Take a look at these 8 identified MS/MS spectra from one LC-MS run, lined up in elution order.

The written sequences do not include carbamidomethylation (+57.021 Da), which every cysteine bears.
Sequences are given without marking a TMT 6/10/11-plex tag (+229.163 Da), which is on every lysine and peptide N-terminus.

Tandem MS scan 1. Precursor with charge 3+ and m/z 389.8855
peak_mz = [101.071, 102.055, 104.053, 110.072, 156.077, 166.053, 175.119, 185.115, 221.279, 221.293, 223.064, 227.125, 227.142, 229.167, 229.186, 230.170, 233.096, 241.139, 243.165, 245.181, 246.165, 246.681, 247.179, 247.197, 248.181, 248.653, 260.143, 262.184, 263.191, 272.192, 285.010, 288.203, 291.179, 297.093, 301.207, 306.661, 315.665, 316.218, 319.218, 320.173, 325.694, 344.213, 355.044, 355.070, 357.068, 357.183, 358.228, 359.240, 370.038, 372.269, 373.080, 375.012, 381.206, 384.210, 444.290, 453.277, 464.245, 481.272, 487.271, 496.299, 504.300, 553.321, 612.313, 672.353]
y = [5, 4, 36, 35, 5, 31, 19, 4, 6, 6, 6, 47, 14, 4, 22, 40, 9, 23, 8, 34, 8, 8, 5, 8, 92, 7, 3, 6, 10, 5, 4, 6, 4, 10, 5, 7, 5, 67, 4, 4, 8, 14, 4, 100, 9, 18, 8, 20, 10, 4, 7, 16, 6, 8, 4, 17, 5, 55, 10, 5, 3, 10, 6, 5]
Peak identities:
175.119 → y1+
288.203 → y2+
359.240 → y3+
496.299 → y4+
248.653 → y4++
553.321 → y5+
358.228 → b1+
487.271 → b2+
672.353 → b4+
384.210 → parent-NH3+++
101.071 → immonium Q
102.055 → immonium E
110.072 → immonium H
230.170 → intact tag
Proposed peptide: QEQGHALR
Confidence: fairly high
Intensity explained: 18%; Backbone bonds with an ion: 7 of 7; Protein: Methionine biosynthesis protein MetW (metW, A0ABX6NGH1); Organism: Oceanidesulfovibrio marinus; Order not fixed by the main ion series: none

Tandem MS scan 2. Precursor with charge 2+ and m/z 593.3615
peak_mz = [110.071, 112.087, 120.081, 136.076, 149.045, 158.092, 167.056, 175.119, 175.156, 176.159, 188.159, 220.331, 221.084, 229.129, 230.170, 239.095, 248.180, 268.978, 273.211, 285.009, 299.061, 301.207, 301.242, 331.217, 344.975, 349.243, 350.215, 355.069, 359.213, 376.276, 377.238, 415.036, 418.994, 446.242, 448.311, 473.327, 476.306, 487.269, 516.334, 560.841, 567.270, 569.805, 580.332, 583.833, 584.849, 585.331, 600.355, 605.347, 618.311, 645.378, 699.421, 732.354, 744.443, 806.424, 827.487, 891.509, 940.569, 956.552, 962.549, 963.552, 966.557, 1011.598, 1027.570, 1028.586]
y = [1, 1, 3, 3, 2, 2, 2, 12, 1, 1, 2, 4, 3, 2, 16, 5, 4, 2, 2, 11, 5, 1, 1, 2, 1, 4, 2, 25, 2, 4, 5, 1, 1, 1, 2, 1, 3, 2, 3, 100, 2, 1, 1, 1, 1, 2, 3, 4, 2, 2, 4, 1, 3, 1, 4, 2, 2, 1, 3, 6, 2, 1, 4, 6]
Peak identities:
175.119 → y1+
359.213 → b1+
487.269 → b2+
600.355 → b3+
699.421 → b4+
827.487 → b5+
940.569 → b6+
1011.598 → b7+
158.092 → y1-NH3+
229.129 → y2-NH3+
331.217 → a1+
584.849 → parent-NH3++
112.087 → immonium R-NH3
230.170 → intact tag
Proposed peptide: EQLVQLAR
Confidence: fairly high
Intensity explained: 18%; Backbone bonds with an ion: 7 of 7; Order not fixed by the main ion series: none

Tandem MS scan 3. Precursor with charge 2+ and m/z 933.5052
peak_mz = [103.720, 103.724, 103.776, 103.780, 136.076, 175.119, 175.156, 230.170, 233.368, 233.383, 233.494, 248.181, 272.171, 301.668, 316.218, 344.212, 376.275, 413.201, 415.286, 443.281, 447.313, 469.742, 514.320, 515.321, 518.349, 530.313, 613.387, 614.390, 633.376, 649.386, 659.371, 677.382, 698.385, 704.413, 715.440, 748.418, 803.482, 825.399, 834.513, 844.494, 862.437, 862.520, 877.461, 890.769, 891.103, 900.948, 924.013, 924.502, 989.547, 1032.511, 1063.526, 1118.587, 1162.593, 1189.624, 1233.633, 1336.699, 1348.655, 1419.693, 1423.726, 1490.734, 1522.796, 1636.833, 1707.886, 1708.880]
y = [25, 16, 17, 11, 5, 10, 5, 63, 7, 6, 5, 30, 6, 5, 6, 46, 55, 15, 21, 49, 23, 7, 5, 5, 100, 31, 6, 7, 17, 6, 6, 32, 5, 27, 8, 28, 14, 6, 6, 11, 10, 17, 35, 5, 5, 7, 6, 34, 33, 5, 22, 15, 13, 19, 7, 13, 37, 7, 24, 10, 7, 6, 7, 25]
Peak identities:
376.275 → y1+
447.313 → y2+
518.349 → y3+
633.376 → y4+
704.413 → y5+
803.482 → y6+
989.547 → y8+
1118.587 → y9+
1189.624 → y10+
1336.699 → y11+
1423.726 → y12+
1522.796 → y13+
344.212 → b1+
443.281 → b2+
530.313 → b3+
677.382 → b4+
748.418 → b5+
877.461 → b6+
1063.526 → b8+
1162.593 → b9+
1233.633 → b10+
1348.655 → b11+
1419.693 → b12+
1490.734 → b13+
659.371 → b4-H2O+
316.218 → a1+
415.286 → a2+
649.386 → a4+
924.502 → parent-H2O++
230.170 → intact tag
Proposed peptide: NVSFAEGEVADAAK
Confidence: high
Intensity explained: 71%; Backbone bonds with an ion: 12 of 13; Protein: Methyltransferase domain-containing protein (DQK91_18680, A0A6P1ZCB1); Organism: Oceanidesulfovibrio marinus; Order not fixed by the main ion series: G7-E8

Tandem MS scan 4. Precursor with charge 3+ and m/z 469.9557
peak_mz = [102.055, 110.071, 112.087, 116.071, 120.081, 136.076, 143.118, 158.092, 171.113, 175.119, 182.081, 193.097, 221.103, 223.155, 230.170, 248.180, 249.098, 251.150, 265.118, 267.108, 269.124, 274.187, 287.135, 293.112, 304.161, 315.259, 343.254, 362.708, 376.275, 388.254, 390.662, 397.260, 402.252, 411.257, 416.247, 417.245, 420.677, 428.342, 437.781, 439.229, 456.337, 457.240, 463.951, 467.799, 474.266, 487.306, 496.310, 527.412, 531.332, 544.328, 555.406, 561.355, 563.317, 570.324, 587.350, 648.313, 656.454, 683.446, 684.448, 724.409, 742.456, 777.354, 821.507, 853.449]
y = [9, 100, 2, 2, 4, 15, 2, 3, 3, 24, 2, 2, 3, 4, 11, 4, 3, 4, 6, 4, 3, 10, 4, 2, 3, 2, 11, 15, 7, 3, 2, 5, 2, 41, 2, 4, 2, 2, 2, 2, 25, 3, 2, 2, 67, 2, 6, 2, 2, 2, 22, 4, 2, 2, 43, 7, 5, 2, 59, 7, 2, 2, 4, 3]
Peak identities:
175.119 → y1+
304.161 → y2+
417.245 → y3+
474.266 → y4+
587.350 → y5+
724.409 → y6+
362.708 → y6++
853.449 → y7+
343.254 → b1+
456.337 → b2+
555.406 → b3+
684.448 → b4+
821.507 → b5+
411.257 → b5++
467.799 → b6++
496.310 → b7++
158.092 → y1-NH3+
287.135 → y2-NH3+
457.240 → y4-NH3+
570.324 → y5-NH3+
402.252 → b5-H2O++
487.306 → b7-H2O++
315.259 → a1+
428.342 → a2+
527.412 → a3+
656.454 → a4+
463.951 → parent-H2O+++
143.118 → internal LG-CO
171.113 → internal LG
223.155 → internal HL-CO
249.098 → internal EH-H2O
251.150 → internal HL
267.108 → internal EH
102.055 → immonium E
110.071 → immonium H
112.087 → immonium R-NH3
230.170 → intact tag
Proposed peptide: LLVEHLGIER
Confidence: high
Intensity explained: 83%; Backbone bonds with an ion: 9 of 9; Protein: Homoserine O-acetyltransferase (metXA, A0ABX6NGB7); Organism: Oceanidesulfovibrio marinus; Order not fixed by the main ion series: none

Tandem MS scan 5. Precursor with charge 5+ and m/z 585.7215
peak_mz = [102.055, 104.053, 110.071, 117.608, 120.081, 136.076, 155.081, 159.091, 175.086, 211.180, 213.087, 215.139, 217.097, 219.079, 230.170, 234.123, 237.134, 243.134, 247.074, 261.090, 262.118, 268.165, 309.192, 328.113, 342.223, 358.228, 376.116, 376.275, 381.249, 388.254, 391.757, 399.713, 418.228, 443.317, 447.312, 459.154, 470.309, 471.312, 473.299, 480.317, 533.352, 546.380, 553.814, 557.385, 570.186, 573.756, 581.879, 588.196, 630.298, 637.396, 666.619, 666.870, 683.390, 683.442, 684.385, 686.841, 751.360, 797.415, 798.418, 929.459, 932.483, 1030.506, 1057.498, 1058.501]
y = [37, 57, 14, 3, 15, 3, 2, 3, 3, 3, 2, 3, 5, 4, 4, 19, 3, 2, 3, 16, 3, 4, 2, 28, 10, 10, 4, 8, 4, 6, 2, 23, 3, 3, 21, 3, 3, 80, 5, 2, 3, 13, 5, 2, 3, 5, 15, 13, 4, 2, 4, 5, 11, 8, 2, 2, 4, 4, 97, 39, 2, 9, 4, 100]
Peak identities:
376.275 → y1+
447.312 → y2+
546.380 → y3+
683.442 → y4+
342.223 → y4++
391.757 → y5++
533.352 → y8++
581.879 → y9++
388.254 → y9+++
637.396 → y10-H2O++
102.055 → immonium E
110.071 → immonium H
120.081 → immonium F
136.076 → immonium Y
159.091 → immonium W
230.170 → intact tag
Proposed peptide: NFGEWDYHEILEPGILVHVAK
Confidence: fairly high
Intensity explained: 21%; Backbone bonds with an ion: 7 of 20; Protein: Dissimilatory-type sulfite reductase subunit beta (dsrB, A0A6P1ZKV4); Organism: Oceanidesulfovibrio marinus; Order not fixed by the main ion series: N1-E12, G14-L16

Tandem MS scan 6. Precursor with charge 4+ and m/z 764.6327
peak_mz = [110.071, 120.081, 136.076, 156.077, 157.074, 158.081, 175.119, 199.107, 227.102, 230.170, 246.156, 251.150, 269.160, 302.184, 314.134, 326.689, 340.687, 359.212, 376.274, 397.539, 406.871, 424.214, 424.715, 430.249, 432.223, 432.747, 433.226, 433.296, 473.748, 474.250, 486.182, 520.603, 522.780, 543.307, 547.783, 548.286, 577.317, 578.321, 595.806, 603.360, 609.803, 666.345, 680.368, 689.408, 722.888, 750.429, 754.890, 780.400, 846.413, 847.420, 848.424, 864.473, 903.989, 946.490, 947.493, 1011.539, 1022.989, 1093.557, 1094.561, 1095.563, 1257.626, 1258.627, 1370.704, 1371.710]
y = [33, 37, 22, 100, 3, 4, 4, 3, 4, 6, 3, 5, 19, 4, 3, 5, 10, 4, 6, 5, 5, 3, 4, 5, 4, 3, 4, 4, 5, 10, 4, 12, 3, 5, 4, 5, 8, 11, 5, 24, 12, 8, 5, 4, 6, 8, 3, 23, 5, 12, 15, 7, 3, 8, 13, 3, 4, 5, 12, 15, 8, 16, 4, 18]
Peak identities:
175.119 → y1+
246.156 → y2+
603.360 → y5+
302.184 → y5++
750.429 → y6+
1011.539 → y8+
543.307 → b4+
680.368 → b5+
340.687 → b5++
432.747 → b7++
609.803 → b10++
406.871 → b10+++
666.345 → b11++
722.888 → b12++
780.400 → b13++
520.603 → b13+++
1022.989 → b18++
314.134 → internal PES
486.182 → internal PESGD
110.071 → immonium H
120.081 → immonium F
230.170 → intact tag
Proposed peptide: AGNAHLAGCHLLDPESGDFNFPFLAR
Confidence: fairly high
Intensity explained: 36%; Backbone bonds with an ion: 12 of 25; Order not fixed by the main ion series: A1-A4, L6-A7, G8-H10, P14-D18, F19-N20, P22-L24

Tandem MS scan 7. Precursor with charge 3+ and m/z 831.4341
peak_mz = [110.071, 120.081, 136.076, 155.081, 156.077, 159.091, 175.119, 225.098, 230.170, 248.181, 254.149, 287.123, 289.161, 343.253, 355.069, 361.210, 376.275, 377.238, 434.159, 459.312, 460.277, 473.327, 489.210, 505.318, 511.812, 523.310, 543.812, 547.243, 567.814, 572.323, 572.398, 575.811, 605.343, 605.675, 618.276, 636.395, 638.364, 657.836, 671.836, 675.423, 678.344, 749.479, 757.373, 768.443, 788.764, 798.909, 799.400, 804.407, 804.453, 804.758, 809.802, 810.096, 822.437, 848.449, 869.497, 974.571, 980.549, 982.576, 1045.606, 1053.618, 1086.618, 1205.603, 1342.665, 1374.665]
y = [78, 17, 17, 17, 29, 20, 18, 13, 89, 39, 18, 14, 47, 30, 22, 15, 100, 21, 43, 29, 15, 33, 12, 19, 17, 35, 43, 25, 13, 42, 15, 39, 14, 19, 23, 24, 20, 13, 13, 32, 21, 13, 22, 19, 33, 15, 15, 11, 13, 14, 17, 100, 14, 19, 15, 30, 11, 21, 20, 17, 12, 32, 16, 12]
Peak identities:
376.275 → y1+
523.310 → y2+
575.811 → y8++
377.238 → b1+
678.344 → b3+
848.449 → b5+
1205.603 → b8+
1342.665 → b9+
671.836 → b9++
459.312 → y2-CH4SO+
1086.618 → y8-CH4SO+
543.812 → y8-CH4SO++
757.373 → y11-H2O++
810.096 → parent-CH4SO+++
254.149 → internal PGV
110.071 → immonium H
120.081 → immonium F
159.091 → immonium W
230.170 → intact tag
Proposed peptide: FWDVALEDHPGVQM[+15.9949]VM[+15.9949]K
Confidence: fairly high
Intensity explained: 44%; Backbone bonds with an ion: 7 of 16; Protein: sulfate adenylyltransferase (sat, A0A6P1ZKR7); Organism: Oceanidesulfovibrio marinus; Order not fixed by the main ion series: W2-D3, V4-A5, L6-D8, P10-V15

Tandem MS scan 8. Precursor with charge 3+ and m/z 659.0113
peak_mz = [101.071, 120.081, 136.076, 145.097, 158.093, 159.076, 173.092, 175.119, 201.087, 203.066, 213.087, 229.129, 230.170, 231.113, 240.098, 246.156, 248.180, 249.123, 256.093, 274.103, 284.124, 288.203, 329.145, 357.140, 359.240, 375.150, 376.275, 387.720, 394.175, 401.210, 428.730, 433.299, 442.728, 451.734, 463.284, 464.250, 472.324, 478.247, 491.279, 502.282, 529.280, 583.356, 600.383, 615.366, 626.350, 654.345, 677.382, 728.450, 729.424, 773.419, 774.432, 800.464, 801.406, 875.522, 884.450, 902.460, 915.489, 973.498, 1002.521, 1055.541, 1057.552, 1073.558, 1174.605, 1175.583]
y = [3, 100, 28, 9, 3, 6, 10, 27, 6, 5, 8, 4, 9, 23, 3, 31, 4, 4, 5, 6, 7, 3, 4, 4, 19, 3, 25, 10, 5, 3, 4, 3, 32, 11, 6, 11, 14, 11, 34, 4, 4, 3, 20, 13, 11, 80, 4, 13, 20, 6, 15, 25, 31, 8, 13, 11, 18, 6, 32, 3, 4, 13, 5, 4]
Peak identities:
175.119 → y1+
246.156 → y2+
359.240 → y3+
472.324 → y4+
600.383 → y5+
729.424 → y6+
800.464 → y7+
915.489 → y8+
1002.521 → y9+
1073.558 → y10+
1174.605 → y11+
491.279 → b3+
654.345 → b4+
801.406 → b5+
902.460 → b6+
973.498 → b7+
158.093 → y1-NH3+
229.129 → y2-NH3+
583.356 → y5-NH3+
1055.541 → y10-H2O+
884.450 → b6-H2O+
463.284 → a3+
626.350 → a4+
773.419 → a5+
145.097 → internal TA-CO
159.076 → internal AS
173.092 → internal TA
201.087 → internal AE
203.066 → internal SD
231.113 → internal FT-H2O
249.123 → internal FT
256.093 → internal ASD-H2O
274.103 → internal ASD
329.145 → internal AEQ
375.150 → internal TASD
101.071 → immonium Q
120.081 → immonium F
136.076 → immonium Y
230.170 → intact tag
Proposed peptide: GGFYFTASDAEQLLAR
Confidence: high
Intensity explained: 75%; Backbone bonds with an ion: 13 of 15; Order not fixed by the main ion series: G1-F3

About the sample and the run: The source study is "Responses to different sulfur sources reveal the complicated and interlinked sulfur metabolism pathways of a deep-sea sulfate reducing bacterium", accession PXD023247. The sample was sourced from Oceanidesulfovibrio marinus. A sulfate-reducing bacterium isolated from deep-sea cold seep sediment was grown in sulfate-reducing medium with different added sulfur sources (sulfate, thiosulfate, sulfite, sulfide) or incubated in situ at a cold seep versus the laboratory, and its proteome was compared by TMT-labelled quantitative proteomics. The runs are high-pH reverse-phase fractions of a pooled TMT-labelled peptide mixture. Conditions of this sample: run type: fraction series; strain: CS1; material: cells. Digestion enzyme: trypsin. Spectra from Q Exactive Plus, fragmentation method HCD.